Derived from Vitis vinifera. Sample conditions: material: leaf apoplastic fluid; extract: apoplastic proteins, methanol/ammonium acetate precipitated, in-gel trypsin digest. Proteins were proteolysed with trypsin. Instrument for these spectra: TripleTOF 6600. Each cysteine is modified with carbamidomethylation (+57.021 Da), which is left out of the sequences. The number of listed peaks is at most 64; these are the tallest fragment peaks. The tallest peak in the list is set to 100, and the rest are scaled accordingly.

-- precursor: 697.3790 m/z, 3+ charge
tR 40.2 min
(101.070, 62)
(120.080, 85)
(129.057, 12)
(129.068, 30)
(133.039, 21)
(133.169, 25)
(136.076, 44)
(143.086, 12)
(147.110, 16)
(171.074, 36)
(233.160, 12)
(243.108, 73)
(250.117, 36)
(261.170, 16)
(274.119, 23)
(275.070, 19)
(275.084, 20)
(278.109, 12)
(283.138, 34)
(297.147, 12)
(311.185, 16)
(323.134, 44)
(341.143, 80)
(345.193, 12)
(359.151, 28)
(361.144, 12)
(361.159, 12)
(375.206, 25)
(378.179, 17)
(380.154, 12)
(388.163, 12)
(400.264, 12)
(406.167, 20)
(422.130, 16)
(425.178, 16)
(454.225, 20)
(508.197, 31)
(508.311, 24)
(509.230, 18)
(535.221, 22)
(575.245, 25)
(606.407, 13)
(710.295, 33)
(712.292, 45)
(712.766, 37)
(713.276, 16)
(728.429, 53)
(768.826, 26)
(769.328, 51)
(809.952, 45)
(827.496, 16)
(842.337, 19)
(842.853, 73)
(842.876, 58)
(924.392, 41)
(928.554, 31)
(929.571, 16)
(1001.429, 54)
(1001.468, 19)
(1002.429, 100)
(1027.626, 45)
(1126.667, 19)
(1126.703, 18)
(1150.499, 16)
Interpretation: [+26.0157]-SGSTIGTGNYVVTVGLGTPKR (very weak, 35%)
Precursor neutral mass: 2089.115 Da
Ion assignments:
(101.070, 62) "?"
(120.080, 85) "?"
(129.057, 12) "?"
(129.068, 30) "?"
(133.039, 21) "?"
(133.169, 25) "?"
(136.076, 44) "imm Y"
(143.086, 12) "a2"
(147.110, 16) "?"
(171.074, 36) "b2"
(233.160, 12) "?"
(243.108, 73) "?"
(250.117, 36) "?"
(261.170, 16) "?"
(274.119, 23) "?"
(275.070, 19) "?"
(275.084, 20) "?"
(278.109, 12) "?"
(283.138, 34) "?"
(297.147, 12) "?"
(311.185, 16) "?"
(323.134, 44) "?"
(341.143, 80) "b4-H2O"
(345.193, 12) "?"
(359.151, 28) "b4"
(361.144, 12) "?"
(361.159, 12) "?"
(375.206, 25) "?"
(378.179, 17) "?"
(380.154, 12) "?"
(388.163, 12) "?"
(400.264, 12) "y3"
(406.167, 20) "?"
(422.130, 16) "?"
(425.178, 16) "?"
(454.225, 20) "b5-H2O"
(508.197, 31) "?"
(508.311, 24) "?"
(509.230, 18) "?"
(535.221, 22) "?"
(575.245, 25) "?"
(606.407, 13) "?"
(710.295, 33) "?"
(712.292, 45) "?"
(712.766, 37) "?"
(713.276, 16) "?"
(728.429, 53) "y7"
(768.826, 26) "?"
(769.328, 51) "?"
(809.952, 45) "y16^2"
(827.496, 16) "y8"
(842.337, 19) "?"
(842.853, 73) "?"
(842.876, 58) "?"
(924.392, 41) "?"
(928.554, 31) "y9"
(929.571, 16) "y9+i"
(1001.429, 54) "?"
(1001.468, 19) "?"
(1002.429, 100) "?"
(1027.626, 45) "y10"
(1126.667, 19) "?"
(1126.703, 18) "y11"
(1150.499, 16) "?"